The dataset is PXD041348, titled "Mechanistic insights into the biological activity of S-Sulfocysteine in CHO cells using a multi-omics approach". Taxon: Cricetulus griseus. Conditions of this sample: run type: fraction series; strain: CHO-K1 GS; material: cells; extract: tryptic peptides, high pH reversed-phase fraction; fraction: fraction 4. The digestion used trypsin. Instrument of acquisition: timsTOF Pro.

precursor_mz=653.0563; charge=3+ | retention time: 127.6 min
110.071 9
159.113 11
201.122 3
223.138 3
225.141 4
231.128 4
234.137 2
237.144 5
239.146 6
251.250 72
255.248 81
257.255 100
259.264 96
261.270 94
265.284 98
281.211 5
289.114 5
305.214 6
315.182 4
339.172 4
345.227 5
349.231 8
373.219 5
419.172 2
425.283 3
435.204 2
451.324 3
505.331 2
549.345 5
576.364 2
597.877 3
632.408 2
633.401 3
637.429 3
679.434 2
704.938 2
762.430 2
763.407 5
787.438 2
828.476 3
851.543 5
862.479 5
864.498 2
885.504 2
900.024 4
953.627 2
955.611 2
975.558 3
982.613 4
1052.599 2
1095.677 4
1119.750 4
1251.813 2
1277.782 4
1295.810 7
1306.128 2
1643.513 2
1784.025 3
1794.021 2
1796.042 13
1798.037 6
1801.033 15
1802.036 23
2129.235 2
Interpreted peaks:
intact tag	305.214
y3-17	419.172
b5^2	597.877
b7^2	704.938
y6	763.407
b2	851.543
y7	862.479
y8	975.558
b3	982.613
b4	1095.677
b6-18	1277.782
b6	1295.810
Candidate peptides:
  [+304.2071]-K[+304.2071]NMLVTILTC[+57.0215]R 0.90
Elemental formula: C73[13C]14H155N19[15N]4O22S2
Calculated monoisotopic mass: 1956.1510 Da
Mass error: -2.0 ppm
Intensity explained: 6%
Bonds covered: 6 of 10
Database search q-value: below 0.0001
Neutral mass: 1956.147 Da
Order not fixed by the main ion series: K1-N2, L8-R11